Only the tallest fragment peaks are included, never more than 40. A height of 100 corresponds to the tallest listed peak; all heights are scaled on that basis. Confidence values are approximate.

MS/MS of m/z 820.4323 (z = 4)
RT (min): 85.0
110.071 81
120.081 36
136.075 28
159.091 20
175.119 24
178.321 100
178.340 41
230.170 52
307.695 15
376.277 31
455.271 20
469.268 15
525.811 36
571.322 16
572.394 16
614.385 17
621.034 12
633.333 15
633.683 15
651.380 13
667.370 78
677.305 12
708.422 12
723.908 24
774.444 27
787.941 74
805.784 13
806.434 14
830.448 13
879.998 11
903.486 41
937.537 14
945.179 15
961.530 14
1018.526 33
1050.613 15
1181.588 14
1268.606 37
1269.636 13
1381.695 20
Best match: [TMT6plex]-RVEPPELPADLQHWISYN[Deamidated]EASSQLLR 99%
Elemental formula: C144[13C]4H229N38[15N]O45
Calculated mass: 3277.6934 Da
Intensity explained: 63%
Cleavages seen: 14 of 25
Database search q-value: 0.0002
From protein: Protein THEM6 (THEM6, Q8WUY1)
Protein positions: 171-196
Organism: Homo sapiens
Matched peaks:
110.071  imm H
136.075  imm Y
159.091  imm W
175.119  y1
230.170  cleaved tag
307.695  b3^2
469.268  b6^2
525.811  b7^2
571.322  b13^3
614.385  b3
633.333  b14^3
667.370  b10^2
723.908  b11^2
774.444  y7
787.941  b12^2
903.486  y8
937.537  b6
1018.526  y9
1050.613  b7
1181.588  y10
1268.606  y11
1381.695  y12

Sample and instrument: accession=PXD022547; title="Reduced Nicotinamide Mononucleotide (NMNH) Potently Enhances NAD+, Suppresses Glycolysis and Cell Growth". The sample originates from Homo sapiens. Protein cleavage by trypsin. Precursors were fragmented using HCD; instrument: Orbitrap Fusion Lumos.